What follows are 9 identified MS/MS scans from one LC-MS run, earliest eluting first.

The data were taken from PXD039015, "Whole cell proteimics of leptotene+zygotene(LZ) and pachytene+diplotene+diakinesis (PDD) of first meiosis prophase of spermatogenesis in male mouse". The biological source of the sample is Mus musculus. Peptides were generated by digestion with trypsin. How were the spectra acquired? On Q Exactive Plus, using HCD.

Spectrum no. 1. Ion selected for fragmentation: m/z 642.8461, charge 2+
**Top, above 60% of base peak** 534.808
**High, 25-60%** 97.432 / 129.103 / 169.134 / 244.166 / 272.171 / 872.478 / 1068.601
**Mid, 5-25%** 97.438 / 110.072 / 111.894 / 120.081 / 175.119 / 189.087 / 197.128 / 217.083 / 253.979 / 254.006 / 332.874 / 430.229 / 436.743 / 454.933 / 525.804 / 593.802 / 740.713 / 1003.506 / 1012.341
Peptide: SEPVSVQKGEPK (fairly high, 90%)
Intensity explained: 58%; Cleavages seen: 4 of 11; Protein's organism: Mus musculus
Fragment annotation:
534.808,y10²⁺
169.134,PV-CO internal
244.166,y2
1068.601,y10
872.478,y8
129.103,y1-H2O
189.087,a2
217.083,b2
525.804,y10-H2O²⁺
197.128,PV internal
436.743,y8²⁺
430.229,y4

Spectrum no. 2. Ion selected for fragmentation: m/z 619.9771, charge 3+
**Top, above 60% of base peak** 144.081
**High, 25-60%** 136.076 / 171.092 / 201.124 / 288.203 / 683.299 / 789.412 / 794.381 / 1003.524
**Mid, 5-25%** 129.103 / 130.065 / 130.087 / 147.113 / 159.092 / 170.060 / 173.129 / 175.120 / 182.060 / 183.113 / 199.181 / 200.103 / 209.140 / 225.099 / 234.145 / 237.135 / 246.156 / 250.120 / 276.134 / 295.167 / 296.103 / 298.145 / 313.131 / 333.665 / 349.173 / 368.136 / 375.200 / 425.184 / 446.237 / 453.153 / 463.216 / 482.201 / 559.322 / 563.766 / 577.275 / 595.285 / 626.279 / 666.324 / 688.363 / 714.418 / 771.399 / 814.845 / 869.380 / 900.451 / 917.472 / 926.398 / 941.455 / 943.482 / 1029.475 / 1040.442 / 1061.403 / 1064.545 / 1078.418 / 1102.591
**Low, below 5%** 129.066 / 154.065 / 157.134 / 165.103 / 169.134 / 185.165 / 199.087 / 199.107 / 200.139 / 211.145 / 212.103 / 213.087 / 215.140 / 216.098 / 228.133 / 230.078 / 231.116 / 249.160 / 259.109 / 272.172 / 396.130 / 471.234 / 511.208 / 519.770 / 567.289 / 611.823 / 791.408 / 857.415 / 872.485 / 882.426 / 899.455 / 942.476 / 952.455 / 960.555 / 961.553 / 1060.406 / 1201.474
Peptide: HSQEIAQFQTELAEAR (high, 99%)
Intensity explained: 28%; Cleavages seen: 13 of 15; Protein's organism: Mus musculus
Fragment annotation:
789.412,y7
794.381,b7
595.285,b5
175.120,y1
559.322,y5
666.324,b6
246.156,y2
446.237,y4
482.201,b4
688.363,y6
917.472,y8
333.665,b6²⁺
1064.545,y9
941.455,b8
375.200,y3
298.145,b5²⁺
771.399,y7-H2O
900.451,y8-NH3
225.099,b2
577.275,b5-H2O
899.455,y8-H2O
567.289,a5
471.234,b8²⁺

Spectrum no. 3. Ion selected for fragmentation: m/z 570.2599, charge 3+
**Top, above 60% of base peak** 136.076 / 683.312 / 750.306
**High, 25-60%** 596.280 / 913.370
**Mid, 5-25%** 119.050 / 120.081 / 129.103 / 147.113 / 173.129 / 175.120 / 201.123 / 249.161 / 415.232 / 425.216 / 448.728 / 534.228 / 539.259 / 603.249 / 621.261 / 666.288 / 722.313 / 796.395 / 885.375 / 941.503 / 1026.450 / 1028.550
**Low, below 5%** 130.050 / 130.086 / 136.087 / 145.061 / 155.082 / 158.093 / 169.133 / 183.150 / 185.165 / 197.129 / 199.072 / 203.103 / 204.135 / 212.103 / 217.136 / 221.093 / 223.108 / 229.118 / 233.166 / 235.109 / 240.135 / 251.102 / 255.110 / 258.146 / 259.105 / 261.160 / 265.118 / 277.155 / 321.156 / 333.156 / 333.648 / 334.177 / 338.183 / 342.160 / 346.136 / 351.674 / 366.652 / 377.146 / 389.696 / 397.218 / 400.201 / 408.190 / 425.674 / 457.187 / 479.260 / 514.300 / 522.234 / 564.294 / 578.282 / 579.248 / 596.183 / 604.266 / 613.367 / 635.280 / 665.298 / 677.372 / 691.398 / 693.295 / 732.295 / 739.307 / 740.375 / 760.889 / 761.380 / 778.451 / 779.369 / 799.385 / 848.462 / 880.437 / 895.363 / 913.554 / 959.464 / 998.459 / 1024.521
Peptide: DRDFSEYLSGNSYR (high, 99%)
Intensity explained: 79%; Cleavages seen: 10 of 13
Fragment annotation:
683.312,y6
136.076,imm(Y)
750.306,b6
913.370,b7
596.280,y5
120.081,imm(F)
796.395,y7
885.375,a7
175.120,y1
539.259,y4
173.129,LS-CO internal
722.313,a6
201.123,LS internal
425.216,y3
621.261,b5
666.288,y6-NH3
603.249,b5-H2O
1026.450,b8
249.161,YL-CO internal
534.228,b4
665.298,y6-H2O
338.183,y2
998.459,a8
579.248,y5-NH3
145.061,SG internal
223.108,SY-CO internal
959.464,y8
522.234,y4-NH3
321.156,y2-NH3
732.295,b6-H2O
240.135,LSG-H2O internal
779.369,y7-NH3
158.093,y1-NH3
342.160,y6²⁺
366.652,b6-H2O²⁺
277.155,YL internal
235.109,FS internal
251.102,SY internal
389.696,y7-H2O²⁺
346.136,SGNS internal
259.105,b4-NH3²⁺
258.146,LSG internal
333.648,y6-NH3²⁺
457.187,b7²⁺
895.363,b7-H2O
255.110,b2-NH3
408.190,y3-NH3
333.156,y6-H2O²⁺

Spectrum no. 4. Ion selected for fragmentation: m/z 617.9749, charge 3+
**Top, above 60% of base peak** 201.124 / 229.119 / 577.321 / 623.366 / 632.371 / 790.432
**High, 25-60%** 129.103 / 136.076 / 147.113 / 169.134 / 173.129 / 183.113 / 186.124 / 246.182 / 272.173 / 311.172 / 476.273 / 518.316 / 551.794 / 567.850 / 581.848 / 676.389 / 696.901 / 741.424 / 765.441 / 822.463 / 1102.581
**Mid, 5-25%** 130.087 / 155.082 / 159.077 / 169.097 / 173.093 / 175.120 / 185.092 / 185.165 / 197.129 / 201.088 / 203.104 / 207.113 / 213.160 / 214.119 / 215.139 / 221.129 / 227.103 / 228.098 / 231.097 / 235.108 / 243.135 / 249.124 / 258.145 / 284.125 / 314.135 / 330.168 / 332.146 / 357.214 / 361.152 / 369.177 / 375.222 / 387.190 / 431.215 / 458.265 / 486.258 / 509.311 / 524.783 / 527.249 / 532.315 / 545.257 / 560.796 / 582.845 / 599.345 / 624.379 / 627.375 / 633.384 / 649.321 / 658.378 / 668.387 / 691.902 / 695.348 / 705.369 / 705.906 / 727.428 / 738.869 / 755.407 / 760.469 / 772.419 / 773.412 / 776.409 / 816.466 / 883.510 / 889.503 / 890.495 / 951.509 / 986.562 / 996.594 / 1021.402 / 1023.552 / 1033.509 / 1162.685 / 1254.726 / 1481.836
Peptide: LDFSSAEPEVKPFEEK (fairly high, 90%)
Intensity explained: 21%; Cleavages seen: 7 of 15; Protein's organism: Mus musculus
Fragment annotation:
201.124,a2
229.119,b2
129.103,y1-H2O
1102.581,y9
147.113,y1
551.794,y9²⁺
649.321,y5
258.145,y2-H2O
130.087,y1-NH3
387.190,y3-H2O
738.869,y13²⁺
695.348,y12²⁺
203.104,y3²⁺

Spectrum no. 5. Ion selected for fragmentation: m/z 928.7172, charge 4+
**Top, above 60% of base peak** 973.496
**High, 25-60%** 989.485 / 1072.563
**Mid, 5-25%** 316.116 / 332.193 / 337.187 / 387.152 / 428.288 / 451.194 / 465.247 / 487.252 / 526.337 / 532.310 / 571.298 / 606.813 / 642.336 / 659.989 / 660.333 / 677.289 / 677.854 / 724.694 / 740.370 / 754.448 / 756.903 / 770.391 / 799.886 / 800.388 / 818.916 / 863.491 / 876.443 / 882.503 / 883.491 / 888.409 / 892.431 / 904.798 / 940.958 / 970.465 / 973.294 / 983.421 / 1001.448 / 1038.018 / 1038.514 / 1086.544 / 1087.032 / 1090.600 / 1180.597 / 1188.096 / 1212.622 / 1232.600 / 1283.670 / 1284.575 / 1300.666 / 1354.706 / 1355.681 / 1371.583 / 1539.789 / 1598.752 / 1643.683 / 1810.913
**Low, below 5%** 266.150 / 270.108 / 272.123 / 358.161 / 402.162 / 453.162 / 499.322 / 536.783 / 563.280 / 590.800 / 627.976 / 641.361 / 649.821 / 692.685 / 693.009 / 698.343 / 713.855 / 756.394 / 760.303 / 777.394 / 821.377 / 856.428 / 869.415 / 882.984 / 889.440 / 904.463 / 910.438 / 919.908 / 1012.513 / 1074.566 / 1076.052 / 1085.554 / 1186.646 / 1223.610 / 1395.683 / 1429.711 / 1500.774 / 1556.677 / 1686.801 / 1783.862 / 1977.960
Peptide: EEETEAAIGAPPAAPEGPETKPVLM[+15.9949]PLTEGPGAEGPR (fairly high, 90%)
Intensity explained: 23%; Cleavages seen: 11 of 36; Protein's organism: Mus musculus
Fragment annotation:
989.485,y19-NH3²⁺
1087.032,b22²⁺
1539.789,y15
1038.514,y20-NH3²⁺+i
1038.018,y20-NH3²⁺
770.391,y15²⁺
1180.597,y12
970.465,y10
904.798,y27³⁺+i
818.916,y16²⁺
740.370,y8
1001.448,b10
1188.096,y23²⁺
983.421,b10-H2O
882.984,y17²⁺
590.800,y12²⁺
904.463,y27³⁺
1977.960,y19-NH3
1223.610,y24²⁺
760.303,b7
869.415,y9
Likely also present: KGLQVDLQSDGAAAEDIVPSEQSLGQK [z=3] - y3 332.193, b5 526.337, y5 532.310, b6 641.361, b7 754.448, y8 876.443, b8 882.503, y9 973.496, y10 1072.563, b12 1212.622, b14 1354.706, y13 1429.711, b18 1810.913

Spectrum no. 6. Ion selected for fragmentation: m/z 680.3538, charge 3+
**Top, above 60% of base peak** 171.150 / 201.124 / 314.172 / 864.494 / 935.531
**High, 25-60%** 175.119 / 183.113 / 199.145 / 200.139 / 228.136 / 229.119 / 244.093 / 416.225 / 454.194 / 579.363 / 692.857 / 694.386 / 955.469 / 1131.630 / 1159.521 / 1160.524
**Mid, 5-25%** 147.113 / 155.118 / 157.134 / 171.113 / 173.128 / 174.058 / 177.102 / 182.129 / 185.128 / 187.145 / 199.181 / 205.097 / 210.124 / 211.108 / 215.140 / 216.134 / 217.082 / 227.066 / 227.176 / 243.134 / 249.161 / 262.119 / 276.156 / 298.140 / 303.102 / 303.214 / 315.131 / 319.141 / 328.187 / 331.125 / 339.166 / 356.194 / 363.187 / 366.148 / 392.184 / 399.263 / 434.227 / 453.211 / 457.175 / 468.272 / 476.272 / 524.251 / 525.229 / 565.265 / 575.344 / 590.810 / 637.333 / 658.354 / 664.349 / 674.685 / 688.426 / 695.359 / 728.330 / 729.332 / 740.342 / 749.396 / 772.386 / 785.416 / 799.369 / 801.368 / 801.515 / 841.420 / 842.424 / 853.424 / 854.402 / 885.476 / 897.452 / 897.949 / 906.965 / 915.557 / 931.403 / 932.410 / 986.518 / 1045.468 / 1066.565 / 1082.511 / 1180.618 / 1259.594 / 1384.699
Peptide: QVQDAIGFNMAGLDYLKR (high, 99%)
Intensity explained: 39%; Cleavages seen: 13 of 17; Protein's organism: Mus musculus
Fragment annotation:
864.494,y7
935.531,y8
454.194,b4-NH3
200.139,a2
694.386,y5
579.363,y4
175.119,y1
228.136,b2
692.857,y12²⁺
955.469,b9-H2O
315.131,QDA internal
211.108,b2-NH3
319.141,GFN internal
1180.618,y10
1384.699,y12
339.166,b3-NH3
1066.565,y9
637.333,b6-H2O
524.251,b5-H2O
897.949,y16-NH3²⁺
525.229,b5-NH3
749.396,y13²⁺
453.211,b4-H2O
468.272,y8²⁺
210.124,b2-H2O
590.810,y10²⁺
303.214,y2
842.424,y15²⁺
664.349,y11²⁺
674.685,parent-NH3³⁺
392.184,LDY internal
841.420,b8-H2O
356.194,b3
897.452,y16-H2O²⁺
Likely also present: VVDLMAYMASKE [z=2] - b2 199.145, y2 276.156, b3 314.172, y3 363.187, y4 434.227, y5 565.265, y6 728.330, y7 799.369

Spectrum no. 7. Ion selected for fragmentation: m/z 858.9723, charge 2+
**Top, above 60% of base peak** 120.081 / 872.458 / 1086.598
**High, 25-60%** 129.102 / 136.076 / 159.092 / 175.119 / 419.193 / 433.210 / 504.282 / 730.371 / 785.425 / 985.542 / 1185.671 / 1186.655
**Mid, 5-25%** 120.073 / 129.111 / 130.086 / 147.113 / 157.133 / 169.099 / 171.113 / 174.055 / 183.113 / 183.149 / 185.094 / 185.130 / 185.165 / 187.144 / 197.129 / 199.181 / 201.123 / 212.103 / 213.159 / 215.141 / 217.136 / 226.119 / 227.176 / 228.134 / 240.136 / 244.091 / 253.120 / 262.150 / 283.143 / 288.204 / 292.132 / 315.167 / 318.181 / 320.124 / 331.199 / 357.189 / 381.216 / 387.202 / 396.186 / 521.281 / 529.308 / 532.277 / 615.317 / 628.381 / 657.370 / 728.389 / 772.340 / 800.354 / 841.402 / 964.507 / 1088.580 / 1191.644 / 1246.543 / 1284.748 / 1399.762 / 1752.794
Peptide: IGFDVVTLSGAQGPLSR (high, 99%)
Intensity explained: 44%; Cleavages seen: 12 of 16; Protein's organism: Mus musculus
Fragment annotation:
1086.598,y11
120.081,imm(F)
872.458,y9
785.425,y8
175.119,y1
1185.671,y12
504.282,a5
985.542,y10
433.210,b4
419.193,GFDV internal
657.370,y6
171.113,b2
529.308,y5
320.124,GFD internal
532.277,b5
1399.762,y14
1284.748,y13
318.181,b3
262.150,y2

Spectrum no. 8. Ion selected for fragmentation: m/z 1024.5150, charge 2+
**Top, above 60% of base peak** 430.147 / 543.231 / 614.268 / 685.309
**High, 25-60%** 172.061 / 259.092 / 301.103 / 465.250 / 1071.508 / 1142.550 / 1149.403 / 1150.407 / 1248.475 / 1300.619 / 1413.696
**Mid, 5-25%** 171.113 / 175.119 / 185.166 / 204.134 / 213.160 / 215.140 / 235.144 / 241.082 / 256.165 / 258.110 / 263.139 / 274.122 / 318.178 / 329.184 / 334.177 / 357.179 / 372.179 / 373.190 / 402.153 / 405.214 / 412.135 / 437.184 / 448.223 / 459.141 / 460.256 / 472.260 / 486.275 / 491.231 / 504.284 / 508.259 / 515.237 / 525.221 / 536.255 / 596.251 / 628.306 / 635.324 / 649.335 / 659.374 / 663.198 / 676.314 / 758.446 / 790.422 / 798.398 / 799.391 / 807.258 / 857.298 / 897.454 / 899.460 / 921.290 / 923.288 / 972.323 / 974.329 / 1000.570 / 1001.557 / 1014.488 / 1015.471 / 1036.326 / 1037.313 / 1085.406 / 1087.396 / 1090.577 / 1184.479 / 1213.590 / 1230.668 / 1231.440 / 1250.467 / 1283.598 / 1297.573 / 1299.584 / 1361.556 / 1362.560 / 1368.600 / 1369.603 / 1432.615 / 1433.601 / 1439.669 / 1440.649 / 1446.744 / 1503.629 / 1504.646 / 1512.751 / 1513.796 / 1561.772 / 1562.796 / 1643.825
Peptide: YVAAMVLSAAGDTLGYFNGK (high, 99%)
Intensity explained: 26%; Cleavages seen: 15 of 19; Protein's organism: Mus musculus
Fragment annotation:
1300.619,y13
1071.508,y10
1413.696,y14
465.250,y4
1142.550,y11
334.177,b3
536.255,b5
405.214,b4
235.144,a2
263.139,b2
1213.590,y12
1512.751,y15
899.460,y8
318.178,y3
373.190,VAAM internal
635.324,b6
628.306,y5
1014.488,y9
274.122,AAM internal
1643.825,y16
204.134,y2
1283.598,y13-NH3
508.259,a5
448.223,y4-NH3

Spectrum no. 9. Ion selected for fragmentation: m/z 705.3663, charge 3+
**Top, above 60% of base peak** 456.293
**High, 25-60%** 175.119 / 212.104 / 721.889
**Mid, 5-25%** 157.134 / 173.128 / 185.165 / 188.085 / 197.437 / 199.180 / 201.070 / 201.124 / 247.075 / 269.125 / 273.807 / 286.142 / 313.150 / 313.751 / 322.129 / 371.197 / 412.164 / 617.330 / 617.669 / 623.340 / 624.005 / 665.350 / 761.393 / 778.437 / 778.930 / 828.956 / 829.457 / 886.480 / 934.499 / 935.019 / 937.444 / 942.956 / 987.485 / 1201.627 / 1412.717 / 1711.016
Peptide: MDPNTIIEALRGTMDPALR (fairly high, 90%)
Intensity explained: 46%; Cleavages seen: 8 of 18; Protein's organism: Mus musculus
Fragment annotation:
456.293,y4
721.889,y13²⁺
175.119,y1
934.499,y17²⁺
829.457,y15²⁺+i
313.150,PNT internal
623.340,y17³⁺
247.075,b2
665.350,y12²⁺
778.437,y14²⁺
828.956,y15²⁺
1412.717,b13